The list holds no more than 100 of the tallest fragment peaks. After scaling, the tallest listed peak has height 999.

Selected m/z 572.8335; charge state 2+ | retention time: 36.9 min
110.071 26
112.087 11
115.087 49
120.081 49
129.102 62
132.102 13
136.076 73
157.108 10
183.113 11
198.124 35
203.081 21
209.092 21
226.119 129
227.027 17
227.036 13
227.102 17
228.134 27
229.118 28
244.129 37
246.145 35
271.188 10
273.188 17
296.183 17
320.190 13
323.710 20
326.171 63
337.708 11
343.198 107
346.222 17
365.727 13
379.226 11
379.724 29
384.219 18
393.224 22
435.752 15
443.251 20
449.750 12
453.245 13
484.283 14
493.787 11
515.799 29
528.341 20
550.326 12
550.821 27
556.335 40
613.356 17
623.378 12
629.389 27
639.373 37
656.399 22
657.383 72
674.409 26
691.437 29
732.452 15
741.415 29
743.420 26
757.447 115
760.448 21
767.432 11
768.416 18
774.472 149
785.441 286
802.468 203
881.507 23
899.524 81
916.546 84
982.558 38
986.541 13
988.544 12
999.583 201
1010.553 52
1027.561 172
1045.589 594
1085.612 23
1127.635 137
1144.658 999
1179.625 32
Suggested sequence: RRFLTQPQV 99%
Formula: C51H85N17O13
Error: +1.0 ppm
Explained intensity: 49%
Bonds covered: 3 of 8
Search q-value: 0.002
Protein: Synaptogyrin-2 (SYNGR2, O43760)
Neutral mass: 1143.652 Da
Order not fixed by the main ion series: R1-T5, Q8-V9
Assigned peaks: 112.09 [immonium R-NH3] | 120.08 [immonium F] | 228.13 [y(2)-H2O] | 229.12 [y(2)-NH3] | 246.15 [y(2)] | 296.18 [b(2)-NH3] | 326.17 [y(3)-NH3] | 337.71 [b(5)²⁺] | 343.20 [y(3)] | 393.22 [b(6)-NH3²⁺] | 443.25 [b(3)-NH3] | 453.25 [y(4)-H2O] | 556.34 [b(4)-NH3] | 656.40 [b(5)-H2O] | 657.38 [b(5)-NH3] | 674.41 [b(5)] | 774.47 [a(6)] | 785.44 [b(6)-NH3] | 802.47 [b(6)] | 881.51 [b(7)-H2O] | 899.52 [b(7)] | 1010.55 [b(8)-NH3] | 1144.66 [precursor]

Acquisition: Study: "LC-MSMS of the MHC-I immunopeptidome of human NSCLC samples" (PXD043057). The sample was obtained from Homo sapiens. The sample: material: lung tumor tissue; clinical group: non-small cell lung carcinoma; extract: MHC class I immunoprecipitation (W6/32), eluted peptides. Enzyme: none (no digestion step). Spectra were acquired on orbitrap.